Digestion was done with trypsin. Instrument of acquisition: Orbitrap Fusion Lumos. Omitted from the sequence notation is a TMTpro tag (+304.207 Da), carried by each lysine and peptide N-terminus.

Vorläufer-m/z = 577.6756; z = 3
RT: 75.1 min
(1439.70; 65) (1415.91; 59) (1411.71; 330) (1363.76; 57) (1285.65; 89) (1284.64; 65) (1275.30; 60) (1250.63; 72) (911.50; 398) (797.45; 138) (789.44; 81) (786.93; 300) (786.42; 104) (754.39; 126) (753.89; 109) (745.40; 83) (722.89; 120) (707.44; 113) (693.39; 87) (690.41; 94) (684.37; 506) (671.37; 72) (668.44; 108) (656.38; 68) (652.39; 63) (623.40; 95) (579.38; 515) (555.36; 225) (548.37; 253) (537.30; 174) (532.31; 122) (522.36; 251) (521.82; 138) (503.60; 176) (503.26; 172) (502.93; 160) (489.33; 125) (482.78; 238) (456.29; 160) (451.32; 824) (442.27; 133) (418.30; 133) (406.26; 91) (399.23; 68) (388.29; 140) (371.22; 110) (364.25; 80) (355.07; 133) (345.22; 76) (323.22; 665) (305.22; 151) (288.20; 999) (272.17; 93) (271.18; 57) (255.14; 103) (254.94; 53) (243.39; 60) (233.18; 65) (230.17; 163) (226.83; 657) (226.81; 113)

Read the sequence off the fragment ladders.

The precursor's neutral mass is 1730.005 Da, given m/z 577.6756 and charge 3+.

y ladder as read from the C-terminus, with water plus a proton (19.018) as the base:
y1 451.32: +432.30 = K(+304.21)
y2 522.36: +71.04 = A
y3 579.38: +57.02 = G
y4 707.44: +128.06 = Q
MH+ exceeds the last y ion by 1023.57, corresponding to a gap of unknown composition

b series read N-terminus first; origin at a proton (1.007):
b1 406.26: +405.25 = T with the terminal +304.21
b2 537.30: +131.04 = M
b3 684.37: +147.07 = F
b4 797.45: +113.08 = L/I
b(n) 911.50: +114.05 = a mass that would fit N, or G + G

Between the cleavages of b 911.50 and y 707.44, by the precursor mass: 113.08 = L/I

So far the sequence reads TMFL[gap 114.05]LQGAK, with masses in place of the unread parts. Leu and Ile weigh the same, so both are written L.

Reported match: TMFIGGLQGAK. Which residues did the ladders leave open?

The gap of 114.05 is GG, calculated 114.043.
The peptide's calculated mass is 1730.005 Da.

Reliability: 0.99
What each peak is: 451.32 [y_1] | 522.36 [y_2] | 579.38 [y_3] | 707.44 [y_4] | 406.26 [b_1] | 537.30 [b_2] | 684.37 [b_3] | 797.45 [b_4] | 911.50 [b_6] | 690.41 [y_4-NH3] | 656.38 [a_3] | 305.22 [cleaved tag]